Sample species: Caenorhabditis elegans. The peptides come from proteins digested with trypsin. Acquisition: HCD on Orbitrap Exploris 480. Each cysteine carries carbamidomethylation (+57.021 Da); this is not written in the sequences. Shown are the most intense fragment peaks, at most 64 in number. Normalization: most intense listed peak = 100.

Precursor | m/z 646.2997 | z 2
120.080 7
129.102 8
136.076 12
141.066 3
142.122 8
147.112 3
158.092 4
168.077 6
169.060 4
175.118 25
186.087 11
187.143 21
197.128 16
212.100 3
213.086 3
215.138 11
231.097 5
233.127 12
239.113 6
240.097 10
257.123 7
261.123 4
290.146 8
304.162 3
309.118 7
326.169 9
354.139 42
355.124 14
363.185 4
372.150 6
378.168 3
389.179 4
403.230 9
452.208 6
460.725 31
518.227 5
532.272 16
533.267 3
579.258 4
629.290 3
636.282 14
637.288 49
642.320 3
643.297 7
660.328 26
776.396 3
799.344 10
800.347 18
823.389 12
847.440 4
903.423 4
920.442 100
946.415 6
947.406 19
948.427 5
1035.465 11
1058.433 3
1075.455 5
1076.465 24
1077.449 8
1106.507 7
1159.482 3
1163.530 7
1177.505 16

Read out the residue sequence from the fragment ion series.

Since the precursor at m/z 646.2997 has charge 2+, its neutral mass is 1290.585 Da.

y-ion ladder, read starting at the C-terminus, from H2O plus a proton (19.018):
y1 175.118: +156.100 = R
y2 290.146: +115.028 = D
y3 403.230: +113.084 = L/I
y4 532.272: +129.042 = E
y5 660.328: +128.056 = Q
y6 823.389: +163.061 = Y
y7 920.442: +97.053 = P
y8 1035.465: +115.023 = D
y9 1106.507: +71.042 = A
y10 1163.530: +57.023 = G
The last y ion falls 128.06 short of MH+, which corresponds to Q

Start at 1.007 (a proton) and follow the b series from the N-terminus:
b2 186.087: +185.080 = a gap (could be A + N, or G + Q, in either order)
b3 257.123: +71.036 = A
b4 372.150: +115.027 = D

QGADPYQEIDR matches; calculated mass 1290.584 Da. The masses do not tell L from I, so that choice is not read from the ladders.

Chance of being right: 0.99
Labelled peaks:
* 175.12 = y1
* 290.15 = y2
* 403.23 = y3
* 532.27 = y4
* 660.33 = y5
* 823.39 = y6
* 920.44 = y7
* 460.73 = y7^2+
* 1035.47 = y8
* 1106.51 = y9
* 1163.53 = y10
* 186.09 = b2
* 257.12 = b3
* 372.15 = b4
* 642.32 = y5-18
* 643.30 = y5-17
* 903.42 = y7-17
* 452.21 = y7-17^2+
* 168.08 = b2-18
* 169.06 = b2-17
* 239.11 = b3-18
* 240.10 = b3-17
* 354.14 = b4-18
* 355.12 = b4-17
* 158.09 = a2
* 637.29 = precursor-18^2+
* 213.09 = int(DP)
* 233.13 = int(PY-28)
* 261.12 = int(PY)
* 389.18 = int(PYQ)
* 136.08 = imm(Y)